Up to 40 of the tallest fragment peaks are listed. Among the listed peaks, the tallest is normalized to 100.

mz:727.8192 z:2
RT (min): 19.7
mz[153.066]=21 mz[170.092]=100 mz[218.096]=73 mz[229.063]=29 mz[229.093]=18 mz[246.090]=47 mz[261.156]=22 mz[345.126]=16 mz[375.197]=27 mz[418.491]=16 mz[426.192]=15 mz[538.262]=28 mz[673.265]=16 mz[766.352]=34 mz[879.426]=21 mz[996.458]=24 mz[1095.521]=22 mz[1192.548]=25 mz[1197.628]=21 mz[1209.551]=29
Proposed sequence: NMNDTLNNYNNK
Posterior probability: 99%
PTMs: none; Elemental formula: C58H91N19O23S; Mass error: -1.2 ppm; Cleavages seen: 7 of 11
Annotation:
- y2, 261.156
- y3, 375.197
- y4, 538.262
- y6, 766.352
- y7, 879.426
- y9, 1095.521
- y10, 1209.551
- b2, 246.090
- b2-NH3, 229.063
- a2, 218.096
- int. NN, 229.093

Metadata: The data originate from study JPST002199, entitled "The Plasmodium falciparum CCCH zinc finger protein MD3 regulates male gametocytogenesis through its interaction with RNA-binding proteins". Digest: trypsin. Fragmentation type: HCD.